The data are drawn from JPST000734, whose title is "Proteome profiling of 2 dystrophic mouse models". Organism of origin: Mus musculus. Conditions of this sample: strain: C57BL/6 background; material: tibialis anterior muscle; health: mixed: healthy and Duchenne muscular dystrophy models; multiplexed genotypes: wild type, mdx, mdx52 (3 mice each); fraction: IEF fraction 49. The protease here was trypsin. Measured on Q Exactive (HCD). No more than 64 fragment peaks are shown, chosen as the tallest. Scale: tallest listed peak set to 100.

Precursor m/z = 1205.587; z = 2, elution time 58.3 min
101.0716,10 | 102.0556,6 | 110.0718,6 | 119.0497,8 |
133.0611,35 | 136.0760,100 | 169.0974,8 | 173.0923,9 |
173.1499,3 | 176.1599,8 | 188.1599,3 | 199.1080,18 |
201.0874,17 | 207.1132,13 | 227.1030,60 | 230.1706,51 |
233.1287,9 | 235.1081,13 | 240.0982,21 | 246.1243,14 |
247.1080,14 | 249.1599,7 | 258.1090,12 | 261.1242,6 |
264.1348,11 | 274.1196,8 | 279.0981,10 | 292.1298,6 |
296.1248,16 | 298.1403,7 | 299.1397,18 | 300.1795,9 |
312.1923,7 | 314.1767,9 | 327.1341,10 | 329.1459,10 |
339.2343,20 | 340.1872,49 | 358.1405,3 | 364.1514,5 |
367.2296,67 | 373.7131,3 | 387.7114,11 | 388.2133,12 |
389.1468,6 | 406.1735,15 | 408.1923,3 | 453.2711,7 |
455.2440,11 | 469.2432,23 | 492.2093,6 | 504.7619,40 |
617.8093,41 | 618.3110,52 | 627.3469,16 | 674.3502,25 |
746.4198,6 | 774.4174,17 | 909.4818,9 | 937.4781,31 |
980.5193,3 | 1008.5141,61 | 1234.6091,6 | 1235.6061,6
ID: (tmt)-HPYFYAPELLYYAEQYN (confidence 0.99)
Mods: a TMT 6/10/11-plex tag on the N-terminus; Monoisotopic mass: 2409.1520 Da; Intensity explained: 82%; Taxon: Mus musculus; Neutral mass: 2409.159 Da; Cleavage: one end was not made by the enzyme; Residues the ladder does not order: P2-Y3, P7-E8, L10-Q15
What each peak is: 101.0716: immonium Q | 102.0556: immonium E | 110.0718: immonium H | 133.0611: y1 | 136.0760: immonium Y | 169.0974: internal AP | 173.0923: internal AE-CO | 199.1080: internal PE-CO | 201.0874: internal AE | 207.1132: internal YA-CO | 227.1030: internal PE | 230.1706: intact tag | 233.1287: internal PY-CO | 235.1081: internal YA | 240.0982: internal EQ-H2O | 258.1090: internal EQ | 261.1242: internal PY | 264.1348: internal QY-CO | 279.0981: y2-NH3 | 292.1298: internal QY | 296.1248: y2 | 298.1403: internal APE | 299.1397: internal YY-CO | 327.1341: internal YY | 329.1459: internal AEQ | 339.2343: a1 | 340.1872: internal PEL | 364.1514: internal YAE | 367.2296: b1 | 406.1735: y3-H2O | 408.1923: internal PYF | 453.2711: internal PELL | 492.2093: internal YAEQ | 617.8093: b8^2 | 618.3110: b8^2 13C | 627.3469: b3 | 674.3502: b9^2 | 746.4198: a4 | 774.4174: b4 | 909.4818: a5 | 937.4781: b5 | 980.5193: a6 | 1008.5141: b6 | 1234.6091: b8 | 1235.6061: b8 13C